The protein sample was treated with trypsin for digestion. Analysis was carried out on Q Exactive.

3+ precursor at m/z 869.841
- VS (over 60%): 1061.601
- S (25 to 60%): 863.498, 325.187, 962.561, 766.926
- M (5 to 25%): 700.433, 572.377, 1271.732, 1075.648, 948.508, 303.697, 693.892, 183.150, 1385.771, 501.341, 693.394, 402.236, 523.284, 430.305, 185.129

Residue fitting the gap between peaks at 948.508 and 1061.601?
The peaks are 113.093 apart, matching leucine or isoleucine (L/I) with residue mass 113.084.

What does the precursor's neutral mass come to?
2606.501 Da, calculated as (m/z − 1.00728) × 3.

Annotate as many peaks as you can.
430.305 is y4, 501.341 is y5 +A, 572.377 is y6 +A, 700.433 is y7 +Q, 863.498 is y8 +Y, 962.561 is y9 +V, 1075.648 is y10 +L, 185.129 is b2 +IA, 948.508 is b9, 1061.601 is b10 +I, 1271.732 is b12 +PI, 1385.771 is b13 +N, 693.394 is b13 2+, 766.926 is b14 2+ +F, 325.187 is int PIN, 693.892 is b13 2+ 13C

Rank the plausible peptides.
IAITTDHPVIPINFLVYQAALAVK (90%)